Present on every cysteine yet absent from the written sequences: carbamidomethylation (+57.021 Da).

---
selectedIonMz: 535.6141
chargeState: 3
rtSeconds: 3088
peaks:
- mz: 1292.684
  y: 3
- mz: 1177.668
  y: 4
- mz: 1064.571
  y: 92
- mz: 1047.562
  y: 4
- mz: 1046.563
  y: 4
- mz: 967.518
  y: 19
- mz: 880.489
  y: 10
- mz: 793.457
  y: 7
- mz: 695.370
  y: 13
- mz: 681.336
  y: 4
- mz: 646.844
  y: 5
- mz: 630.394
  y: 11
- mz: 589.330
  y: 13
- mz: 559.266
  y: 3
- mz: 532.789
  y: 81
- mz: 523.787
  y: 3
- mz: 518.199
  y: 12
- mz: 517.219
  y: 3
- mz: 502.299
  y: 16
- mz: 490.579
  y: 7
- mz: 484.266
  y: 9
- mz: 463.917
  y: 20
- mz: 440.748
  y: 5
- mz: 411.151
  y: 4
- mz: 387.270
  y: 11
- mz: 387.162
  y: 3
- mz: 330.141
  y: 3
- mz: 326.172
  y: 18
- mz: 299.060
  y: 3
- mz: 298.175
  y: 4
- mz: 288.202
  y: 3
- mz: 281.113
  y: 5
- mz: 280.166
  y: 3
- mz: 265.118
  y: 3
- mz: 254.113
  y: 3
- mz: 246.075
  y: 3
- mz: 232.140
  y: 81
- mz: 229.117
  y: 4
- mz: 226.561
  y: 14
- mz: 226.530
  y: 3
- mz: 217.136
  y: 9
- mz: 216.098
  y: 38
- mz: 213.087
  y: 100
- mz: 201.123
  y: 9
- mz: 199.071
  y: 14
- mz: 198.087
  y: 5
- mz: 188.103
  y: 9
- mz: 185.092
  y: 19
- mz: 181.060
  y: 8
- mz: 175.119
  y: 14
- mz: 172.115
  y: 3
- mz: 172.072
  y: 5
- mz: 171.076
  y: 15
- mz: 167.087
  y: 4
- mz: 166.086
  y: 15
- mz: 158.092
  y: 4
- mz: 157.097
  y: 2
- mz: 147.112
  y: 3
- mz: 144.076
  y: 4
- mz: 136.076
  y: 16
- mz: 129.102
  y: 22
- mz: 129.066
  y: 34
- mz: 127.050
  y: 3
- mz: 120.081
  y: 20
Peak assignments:
| m/z | ion |
|---|---|
| 175.119 | y1+ +R |
| 288.202 | y2+ +I |
| 387.270 | y3+ +V |
| 502.299 | y4+ +D |
| 630.394 | y5+ +K |
| 793.457 | y6+ +Y |
| 880.489 | y7+ +S |
| 440.748 | y7++ |
| 967.518 | y8+ +S |
| 484.266 | y8++ |
| 1064.571 | y9+ +P |
| 532.789 | y9++ |
| 1177.668 | y10+ +I |
| 589.330 | y10++ |
| 1292.684 | y11+ +D |
| 646.844 | y11++ |
| 695.370 | y12++ +P |
| 463.917 | y12+++ |
| 216.098 | b2+ +TN |
| 158.092 | y1-NH3+ |
| 1046.563 | y9-H2O+ |
| 523.787 | y9-H2O++ |
| 198.087 | b2-H2O+ |
| 199.071 | b2-NH3+ |
| 411.151 | b4-NH3+ |
| 188.103 | a2+ |
| 157.097 | internal PS-CO |
| 185.092 | internal PS |
| 201.123 | internal DI-CO |
| 213.087 | internal PD |
| 229.117 | internal DI |
| 280.166 | internal IPS-H2O |
| 298.175 | internal IPS |
| 326.172 | internal PDI |
| 136.076 | imm. Y |
| 1047.562 | y9-H2O+ 13C |
Plausible peptides: {"TNPDIPSSYKDVIR": 0.99}
Elemental formula: C70H113N19O24
Calculated monoisotopic mass: 1603.8206 Da
Precursor mass error: -0.1 ppm
Share of listed intensity explained: 67%
Backbone bonds with an ion: 12 of 13
Species: Fervidobacterium pennivorans

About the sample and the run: Sample: Fervidobacterium pennivorans DSM 9078. Sample conditions: strain: DSM 9078; genome: CP003260. Digestion protease: trypsin. The experiment used Orbitrap Exploris 480 as its mass spectrometer.